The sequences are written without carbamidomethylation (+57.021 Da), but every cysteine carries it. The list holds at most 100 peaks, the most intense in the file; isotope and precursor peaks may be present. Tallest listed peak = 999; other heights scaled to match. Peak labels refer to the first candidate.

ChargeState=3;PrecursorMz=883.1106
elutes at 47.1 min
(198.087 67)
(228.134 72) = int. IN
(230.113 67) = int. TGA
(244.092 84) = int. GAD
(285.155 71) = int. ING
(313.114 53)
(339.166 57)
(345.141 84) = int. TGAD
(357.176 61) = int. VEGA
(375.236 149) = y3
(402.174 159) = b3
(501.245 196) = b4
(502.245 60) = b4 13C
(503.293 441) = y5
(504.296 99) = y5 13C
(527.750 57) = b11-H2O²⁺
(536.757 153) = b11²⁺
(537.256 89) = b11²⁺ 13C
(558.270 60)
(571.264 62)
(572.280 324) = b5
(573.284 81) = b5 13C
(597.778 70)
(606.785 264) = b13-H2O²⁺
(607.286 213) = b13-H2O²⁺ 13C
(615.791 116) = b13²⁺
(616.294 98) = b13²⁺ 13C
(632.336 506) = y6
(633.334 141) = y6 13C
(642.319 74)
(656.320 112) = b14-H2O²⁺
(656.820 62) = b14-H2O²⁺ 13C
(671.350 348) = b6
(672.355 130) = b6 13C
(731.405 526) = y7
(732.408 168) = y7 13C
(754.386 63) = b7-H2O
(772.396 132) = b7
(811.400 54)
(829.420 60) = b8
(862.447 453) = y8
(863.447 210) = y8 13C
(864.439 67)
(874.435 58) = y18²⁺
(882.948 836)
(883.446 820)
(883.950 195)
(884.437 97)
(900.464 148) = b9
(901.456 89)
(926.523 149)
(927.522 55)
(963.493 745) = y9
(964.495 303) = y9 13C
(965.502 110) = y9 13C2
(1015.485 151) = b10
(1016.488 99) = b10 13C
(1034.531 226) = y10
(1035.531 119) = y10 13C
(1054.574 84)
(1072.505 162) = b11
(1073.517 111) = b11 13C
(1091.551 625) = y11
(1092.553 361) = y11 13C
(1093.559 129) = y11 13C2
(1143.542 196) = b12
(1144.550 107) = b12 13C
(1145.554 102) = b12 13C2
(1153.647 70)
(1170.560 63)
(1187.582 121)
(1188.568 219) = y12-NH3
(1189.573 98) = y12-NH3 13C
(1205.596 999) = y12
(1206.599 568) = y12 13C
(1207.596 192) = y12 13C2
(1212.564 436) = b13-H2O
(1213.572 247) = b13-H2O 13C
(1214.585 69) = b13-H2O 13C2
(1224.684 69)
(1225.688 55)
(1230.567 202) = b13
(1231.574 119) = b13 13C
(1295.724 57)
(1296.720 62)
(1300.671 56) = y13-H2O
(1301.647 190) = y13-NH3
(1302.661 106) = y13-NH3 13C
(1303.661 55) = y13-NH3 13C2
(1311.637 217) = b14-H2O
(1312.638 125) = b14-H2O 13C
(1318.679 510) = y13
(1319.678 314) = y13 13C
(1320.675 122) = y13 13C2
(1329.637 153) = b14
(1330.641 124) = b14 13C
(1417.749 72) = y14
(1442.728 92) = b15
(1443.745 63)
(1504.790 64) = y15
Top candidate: YTHVAVTGADGASVINGATMVEGATVR
Confidence in the match: 0.99
Modifications: none
Molecular formula: C112H183N33O39S
Theoretical neutral mass: 2646.3072 Da
Error: +1.1 ppm
Explained intensity: 81%
Bonds covered: 21 of 26
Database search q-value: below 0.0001
Protein: Copper resistance protein (Partial match) (FRAAL4307, Q0RHS4)
Residues: 74-100
Taxon: Frankia alni
Observed mass: 2646.310 Da

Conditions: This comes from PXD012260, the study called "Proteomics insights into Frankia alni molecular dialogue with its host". Source species: Frankia alni ACN14a. Recorded for this sample: strain: ACN14a. Cleaved with trypsin. Source instrument: Q Exactive.